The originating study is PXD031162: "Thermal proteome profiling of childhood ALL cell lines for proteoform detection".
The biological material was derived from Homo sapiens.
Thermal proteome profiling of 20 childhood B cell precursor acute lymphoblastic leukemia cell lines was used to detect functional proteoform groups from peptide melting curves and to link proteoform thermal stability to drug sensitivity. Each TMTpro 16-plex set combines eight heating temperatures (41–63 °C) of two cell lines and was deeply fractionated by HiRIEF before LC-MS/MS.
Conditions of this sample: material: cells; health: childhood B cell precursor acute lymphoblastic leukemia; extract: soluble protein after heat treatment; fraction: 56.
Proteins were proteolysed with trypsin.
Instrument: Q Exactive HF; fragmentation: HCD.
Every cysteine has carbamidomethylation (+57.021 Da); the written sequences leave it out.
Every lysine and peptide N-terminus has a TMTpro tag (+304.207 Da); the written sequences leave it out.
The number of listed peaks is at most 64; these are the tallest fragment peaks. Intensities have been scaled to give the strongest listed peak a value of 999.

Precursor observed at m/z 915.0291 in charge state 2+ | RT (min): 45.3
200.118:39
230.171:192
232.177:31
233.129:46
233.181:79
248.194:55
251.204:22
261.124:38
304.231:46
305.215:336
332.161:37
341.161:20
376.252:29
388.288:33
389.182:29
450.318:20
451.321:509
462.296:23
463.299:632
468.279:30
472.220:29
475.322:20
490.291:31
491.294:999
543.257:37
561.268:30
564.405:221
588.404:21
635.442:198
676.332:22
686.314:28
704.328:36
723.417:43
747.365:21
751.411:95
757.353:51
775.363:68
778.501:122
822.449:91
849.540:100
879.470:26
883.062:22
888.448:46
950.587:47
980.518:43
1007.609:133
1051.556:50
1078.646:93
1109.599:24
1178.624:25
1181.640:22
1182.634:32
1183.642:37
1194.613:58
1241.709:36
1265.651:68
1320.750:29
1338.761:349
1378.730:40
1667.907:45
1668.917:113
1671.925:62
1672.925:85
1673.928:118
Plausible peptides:
#1 WPYAGTAE(+14.02)AIK, 90%
Mods: methylation on E8
Formula: C74[13C]14H135N15[15N]4O22
Theoretical neutral mass: 1828.0380 Da
Error: +3.1 ppm
Share of listed intensity explained: 74%
Protein match: Glutamine amidotransferase-like class 1 domain-containing protein 3, mitochondrial (GATD3, P0DPI2)
Location: 204-214
Species: Homo sapiens
Precursor neutral mass: 1828.044 Da
Order not fixed by the main ion series: none
Fragment assignments:
y1 451.321
y2 564.405
y3 635.442
y4 778.501
y5 849.540
y6 950.587
y7 1007.609
y8 1078.646
y9 1241.709
y10 1338.761
b1 491.294
b3 751.411
b4 822.449
b5 879.470
b6 980.518
b7 1051.556
b8 1194.613
b9 1265.651
b10 1378.730
y10-H2O 1320.750
a1 463.299
a3 723.417
int(PY-CO) 233.129
int(PY) 261.124
int(PYA) 332.161
int(PYAG) 389.182
int(PYAGTA) 561.268
tag ion 305.215